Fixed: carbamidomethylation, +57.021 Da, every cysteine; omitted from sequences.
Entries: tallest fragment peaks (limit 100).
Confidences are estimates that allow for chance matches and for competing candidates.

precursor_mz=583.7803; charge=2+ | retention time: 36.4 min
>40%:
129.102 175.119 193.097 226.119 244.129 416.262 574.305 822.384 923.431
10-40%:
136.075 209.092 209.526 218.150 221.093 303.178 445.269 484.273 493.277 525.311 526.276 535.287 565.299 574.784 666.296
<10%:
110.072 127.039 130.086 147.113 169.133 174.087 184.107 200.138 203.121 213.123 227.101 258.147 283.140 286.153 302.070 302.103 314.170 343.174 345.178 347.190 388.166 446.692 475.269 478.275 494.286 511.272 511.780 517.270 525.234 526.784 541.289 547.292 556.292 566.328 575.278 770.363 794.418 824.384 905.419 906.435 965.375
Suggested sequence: DKTGVGMMEAK 0.99
Modifications: none; Bonds covered: 6 of 10; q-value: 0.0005; Precursor neutral mass: 1165.546 Da
Matched peaks: 129.102 y1-H2O, 130.086 y1-NH3, 147.113 y1, 200.138 y2-H2O, 218.150 y2, 226.119 b2-H2O, 227.101 b2-NH3, 244.129 b2, 258.147 internal TGV, 345.178 b3, 347.190 y3, 517.270 y10-H2O 2+, 666.296 y6, 822.384 y8, 905.419 y9-H2O, 923.431 y9

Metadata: Peptides were produced with trypsin as the protease. Mass spectrometer Q Exactive HF, fragmentation HCD.